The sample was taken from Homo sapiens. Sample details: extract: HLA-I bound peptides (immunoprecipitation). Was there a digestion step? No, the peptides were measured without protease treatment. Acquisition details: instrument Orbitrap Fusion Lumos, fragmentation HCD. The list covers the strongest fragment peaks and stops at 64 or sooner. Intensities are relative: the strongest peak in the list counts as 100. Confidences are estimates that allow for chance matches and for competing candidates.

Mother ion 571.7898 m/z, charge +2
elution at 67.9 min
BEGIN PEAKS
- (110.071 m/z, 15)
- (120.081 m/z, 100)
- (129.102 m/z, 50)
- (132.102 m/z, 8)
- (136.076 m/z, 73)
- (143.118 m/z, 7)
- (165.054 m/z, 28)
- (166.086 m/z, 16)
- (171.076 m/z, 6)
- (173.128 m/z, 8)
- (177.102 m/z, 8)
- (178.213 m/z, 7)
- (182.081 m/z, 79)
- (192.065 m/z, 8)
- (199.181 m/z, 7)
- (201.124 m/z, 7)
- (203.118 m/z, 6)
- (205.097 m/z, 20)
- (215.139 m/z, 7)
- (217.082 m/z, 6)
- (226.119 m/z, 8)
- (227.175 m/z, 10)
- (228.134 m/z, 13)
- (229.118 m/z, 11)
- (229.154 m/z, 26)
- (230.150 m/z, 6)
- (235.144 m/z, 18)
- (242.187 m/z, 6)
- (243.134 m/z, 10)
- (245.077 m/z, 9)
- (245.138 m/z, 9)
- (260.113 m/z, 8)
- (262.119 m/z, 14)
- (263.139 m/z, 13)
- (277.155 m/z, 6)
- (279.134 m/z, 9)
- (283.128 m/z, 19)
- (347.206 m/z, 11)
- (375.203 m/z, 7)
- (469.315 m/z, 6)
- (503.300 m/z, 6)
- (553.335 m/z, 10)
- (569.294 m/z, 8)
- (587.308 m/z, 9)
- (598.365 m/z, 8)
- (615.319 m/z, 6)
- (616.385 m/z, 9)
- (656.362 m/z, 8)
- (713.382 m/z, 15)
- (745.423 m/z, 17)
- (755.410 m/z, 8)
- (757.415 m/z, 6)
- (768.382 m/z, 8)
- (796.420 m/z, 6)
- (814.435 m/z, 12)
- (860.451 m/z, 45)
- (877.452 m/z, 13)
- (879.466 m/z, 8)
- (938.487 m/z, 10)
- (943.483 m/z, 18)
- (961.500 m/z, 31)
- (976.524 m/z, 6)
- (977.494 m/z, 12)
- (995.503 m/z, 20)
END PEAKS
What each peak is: 182.081 y1 +Y; 283.128 y2 +T; 768.382 y6; 938.487 y8 +GL; 995.503 y9 +G; 205.097 b2 +FG; 262.119 b3 +G; 375.203 b4 +L; 503.300 b5 +K; 616.385 b6 +L; 745.423 b7 +E; 860.451 b8 +D; 961.500 b9 +T; 977.494 y9-H2O; 598.365 b6-H2O; 943.483 b9-H2O; 177.102 a2; 347.206 a4; 215.139 LE-CO internal; 217.082 DT internal; 228.134 GGL internal; 242.187 LK internal; 243.134 LE internal; 245.077 ED internal; 120.081 Imm-F; 136.076 Imm-Y
Suggested sequence: FGGLKLEDTY
P(correct): 0.99
Other possibilities: none found
Error: -0.4 ppm
Explained intensity: 57%
Bonds covered: 9 of 9
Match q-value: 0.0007
Protein match: Hydroxymethylglutaryl-CoA synthase, mitochondrial (HMGCS2, P54868)
Protein positions: 338-347
Protein's organism: Homo sapiens